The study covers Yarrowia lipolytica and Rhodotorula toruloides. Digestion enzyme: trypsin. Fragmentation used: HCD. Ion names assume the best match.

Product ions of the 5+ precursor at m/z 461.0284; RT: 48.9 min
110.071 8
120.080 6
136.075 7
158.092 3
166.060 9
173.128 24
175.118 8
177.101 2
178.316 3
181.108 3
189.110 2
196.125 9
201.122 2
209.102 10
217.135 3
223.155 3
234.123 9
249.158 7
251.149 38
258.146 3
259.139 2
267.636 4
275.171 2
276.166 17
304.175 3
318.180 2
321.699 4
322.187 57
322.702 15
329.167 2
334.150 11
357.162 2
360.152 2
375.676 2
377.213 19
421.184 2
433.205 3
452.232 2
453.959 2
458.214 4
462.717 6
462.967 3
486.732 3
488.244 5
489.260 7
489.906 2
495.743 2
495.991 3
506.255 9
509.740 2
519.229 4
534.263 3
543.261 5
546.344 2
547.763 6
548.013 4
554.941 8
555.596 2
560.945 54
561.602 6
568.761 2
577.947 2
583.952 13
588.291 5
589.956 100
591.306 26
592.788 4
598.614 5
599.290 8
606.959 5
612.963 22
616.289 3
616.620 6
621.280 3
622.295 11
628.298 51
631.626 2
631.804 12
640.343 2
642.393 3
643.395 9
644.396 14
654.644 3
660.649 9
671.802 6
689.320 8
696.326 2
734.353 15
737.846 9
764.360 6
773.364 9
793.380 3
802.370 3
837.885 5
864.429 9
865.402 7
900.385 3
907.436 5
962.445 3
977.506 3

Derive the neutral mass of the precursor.
A neutral mass of 2300.106 Da follows from (m/z − 1.00728) × 5.

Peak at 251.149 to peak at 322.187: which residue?
The gap amounts to 71.038; the matching residue is alanine (A) at residue mass 71.037.

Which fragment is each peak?
- y14+++, 589.96
- b3, 322.19
- b14+++, 560.95
- y15+++, 628.30
- b2, 251.15
- y3, 377.21
- y2, 276.17
- y11++, 734.35
- b11-H2O++, 631.80
- internal-HA, 209.10
- y4, 506.26
- y16+++, 660.65
- immonium H, 110.07
- y1, 175.12
- b15+++, 599.29
- y7, 865.40
- immonium Y, 136.08
- immonium F, 120.08
- y4-H2O, 488.24
- b5++, 267.64
- y9++, 592.79
- a2, 223.16
- b5, 534.26
- y5, 621.28
- y7++, 433.21
- b3-H2O, 304.18
- internal-HA-CO, 181.11
- y1-NH3, 158.09
- internal-HAPD, 421.18
- y6-H2O++, 375.68
- y2-NH3, 259.14
- y11+++, 489.91
- y3++, 189.11
- internal-PFD, 360.15

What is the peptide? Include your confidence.
IHAPDSGRPWYRPFDETTR
ID confidence: near certain

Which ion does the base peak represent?
The ion y14+++ accounts for m/z 589.956: the last 14 residues (SGRPWYRPFDETTR), charge 3+.

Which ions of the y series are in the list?
y1, y2, y3, y4, y5, y7, y9, y11, y14, y15 and y16.

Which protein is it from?
ATP-citrate synthase (FGENESH: predicted gene_11.31, A0A0K3CJ29, Rhodotorula toruloides), residues 530 to 548.